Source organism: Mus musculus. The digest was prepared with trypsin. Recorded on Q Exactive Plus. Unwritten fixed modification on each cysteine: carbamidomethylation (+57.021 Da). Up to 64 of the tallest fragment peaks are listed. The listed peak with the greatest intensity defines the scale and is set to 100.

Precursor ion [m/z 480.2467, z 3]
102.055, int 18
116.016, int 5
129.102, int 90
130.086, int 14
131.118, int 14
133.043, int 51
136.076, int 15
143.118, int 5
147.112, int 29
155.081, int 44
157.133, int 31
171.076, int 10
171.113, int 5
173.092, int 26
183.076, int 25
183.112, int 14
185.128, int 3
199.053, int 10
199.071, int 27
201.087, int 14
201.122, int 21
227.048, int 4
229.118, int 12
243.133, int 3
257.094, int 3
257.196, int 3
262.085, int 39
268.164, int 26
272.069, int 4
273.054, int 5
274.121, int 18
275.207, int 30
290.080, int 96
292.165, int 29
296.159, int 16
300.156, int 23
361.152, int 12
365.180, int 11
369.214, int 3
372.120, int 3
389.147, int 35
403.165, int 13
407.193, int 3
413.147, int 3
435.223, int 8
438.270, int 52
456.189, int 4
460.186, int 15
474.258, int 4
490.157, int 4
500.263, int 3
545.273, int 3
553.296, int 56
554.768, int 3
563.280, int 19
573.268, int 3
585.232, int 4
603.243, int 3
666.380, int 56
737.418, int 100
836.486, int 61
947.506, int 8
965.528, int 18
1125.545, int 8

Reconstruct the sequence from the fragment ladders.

Given a precursor m/z of 480.2467 and a charge of 3+, the neutral mass equals 1437.718 Da.

Reading from the C-terminal end, the y series starts at water plus a proton (19.018):
y1 147.112: +128.094 = K
y2 275.207: +128.095 = K
y3 438.270: +163.063 = Y
y4 553.296: +115.026 = D
y5 666.380: +113.084 = L/I
y6 737.418: +71.038 = A
y7 836.486: +99.068 = V
y8 965.528: +129.042 = E
Gap between the last y ion and the whole peptide (MH+): 473.20 = a gap that this step does not resolve

The b ions, taken from the N-terminus, build up from a proton (1.007):
b2 201.087: +200.080 = a gap (could be A + E, in either order)
b 603.243: +402.156 = a gap that this step does not resolve

Between the cleavages of b 201.087 and y 965.528, by the precursor mass: 273.12 = a gap (could be C(+57.02) + L/I, or S + W, in either order)

Putting the steps together: <gap 200.080><gap 273.12>EVALDYKK. This is not a full sequence. Mass does not tell L from I, so L stands for either.

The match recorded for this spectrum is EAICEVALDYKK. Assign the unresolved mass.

Gap 200.080 -> EA (200.080)
Gap 273.12 -> IC[Carbamidomethyl] (273.115)
The peptide's calculated mass is 1437.717 Da.

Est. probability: 99%
Marked peaks: 147.11 -> y1, 275.21 -> y2, 438.27 -> y3, 553.30 -> y4, 666.38 -> y5, 737.42 -> y6, 369.21 -> y6(2+), 836.49 -> y7, 965.53 -> y8, 563.28 -> y9(2+), 201.09 -> b2, 603.24 -> b5, 129.10 -> y1-H2O, 130.09 -> y1-NH3, 257.20 -> y2-H2O, 474.26 -> y8-H2O(2+), 554.77 -> y9-NH3(2+), 183.08 -> b2-H2O, 296.16 -> b3-H2O, 456.19 -> b4-H2O, 585.23 -> b5-H2O, 102.06 -> a1, 173.09 -> a2, 143.12 -> internal-VA-CO, 157.13 -> internal-AI-CO, 171.11 -> internal-VA, 185.13 -> internal-AI, 201.12 -> internal-EV-CO, 229.12 -> internal-EV, 262.09 -> internal-CE-CO, 272.07 -> internal-CE-H2O, 274.12 -> internal-IC, 290.08 -> internal-CE, 292.17 -> internal-YK, 300.16 -> internal-EVA, 389.15 -> internal-CEV, 403.17 -> internal-ICE, 407.19 -> internal-DYK, 460.19 -> internal-CEVA, 133.04 -> C(cam) immonium, 136.08 -> Y immonium